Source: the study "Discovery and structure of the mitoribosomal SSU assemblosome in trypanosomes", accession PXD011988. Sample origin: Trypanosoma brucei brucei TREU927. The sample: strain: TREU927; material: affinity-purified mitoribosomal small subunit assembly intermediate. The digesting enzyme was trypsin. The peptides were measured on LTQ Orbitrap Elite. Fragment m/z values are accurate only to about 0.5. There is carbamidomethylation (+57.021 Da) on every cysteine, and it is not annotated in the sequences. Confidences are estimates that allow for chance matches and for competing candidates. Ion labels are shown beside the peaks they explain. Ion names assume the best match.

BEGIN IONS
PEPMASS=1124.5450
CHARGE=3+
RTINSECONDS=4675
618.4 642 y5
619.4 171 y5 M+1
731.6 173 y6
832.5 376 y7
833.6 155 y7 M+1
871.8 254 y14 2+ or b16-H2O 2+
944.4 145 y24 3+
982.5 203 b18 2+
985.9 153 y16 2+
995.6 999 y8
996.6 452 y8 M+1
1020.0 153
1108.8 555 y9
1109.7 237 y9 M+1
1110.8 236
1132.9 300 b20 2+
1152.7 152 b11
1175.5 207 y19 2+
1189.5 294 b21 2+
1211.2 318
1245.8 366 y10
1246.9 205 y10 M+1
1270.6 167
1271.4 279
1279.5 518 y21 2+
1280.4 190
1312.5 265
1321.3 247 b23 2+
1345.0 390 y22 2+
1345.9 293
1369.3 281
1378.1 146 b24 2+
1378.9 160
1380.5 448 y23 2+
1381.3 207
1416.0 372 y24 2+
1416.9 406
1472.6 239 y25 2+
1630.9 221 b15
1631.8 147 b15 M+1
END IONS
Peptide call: DAELLAAMHAEHIIDEFGYHIYTLPSMQR, firm, 99%
Precursor error: +0.5 ppm
Intensity explained: 75%
Backbone bonds with an ion: 16 of 28
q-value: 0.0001
Organism: Trypanosoma brucei
Stretches of unproven order: D1-L4, H9-A10, H12-I13, I14-D15, E16-G18, P25-R29